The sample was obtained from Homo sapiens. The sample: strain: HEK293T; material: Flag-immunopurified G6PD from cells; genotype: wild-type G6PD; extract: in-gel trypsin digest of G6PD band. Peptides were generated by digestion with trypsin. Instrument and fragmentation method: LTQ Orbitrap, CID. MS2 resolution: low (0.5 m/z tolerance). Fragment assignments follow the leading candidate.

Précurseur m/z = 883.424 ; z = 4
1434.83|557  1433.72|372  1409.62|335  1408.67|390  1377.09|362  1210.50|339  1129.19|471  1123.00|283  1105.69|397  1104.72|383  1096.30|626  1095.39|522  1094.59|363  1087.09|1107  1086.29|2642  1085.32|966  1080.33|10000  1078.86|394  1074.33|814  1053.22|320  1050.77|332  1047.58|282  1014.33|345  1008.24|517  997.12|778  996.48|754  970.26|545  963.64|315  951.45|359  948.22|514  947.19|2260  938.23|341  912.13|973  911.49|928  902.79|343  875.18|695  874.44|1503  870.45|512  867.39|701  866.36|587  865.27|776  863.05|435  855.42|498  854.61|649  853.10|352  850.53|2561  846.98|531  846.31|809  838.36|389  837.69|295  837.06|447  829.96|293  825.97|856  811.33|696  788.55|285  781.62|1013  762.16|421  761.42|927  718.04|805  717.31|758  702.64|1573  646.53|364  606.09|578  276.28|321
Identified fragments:
y2	276.28
y5	646.53
y6	761.42
y13	1433.72
y14^2+	781.62
y16^2+	911.49
y17^2+	947.19
y18^2+	996.48
y19^2+	1053.22
y19^3+	702.64
y20^2+	1104.72
b7	838.36
b8	951.45
b10	1210.50
b29^3+	1086.29
b12-18	1408.67
y15^2+ or b15-18^2+	846.31
Rank 1: DVMQNHLLQMLCLVAMEKPASTNSDDVRDEK, 99%
Mods: none | Explained intensity: 27% | Backbone bonds with an ion: 13 of 30 | From protein: Glucose-6-phosphate 1-dehydrogenase (G6PD, P11413) | Taxon: Homo sapiens | Observed mass: 3529.667 Da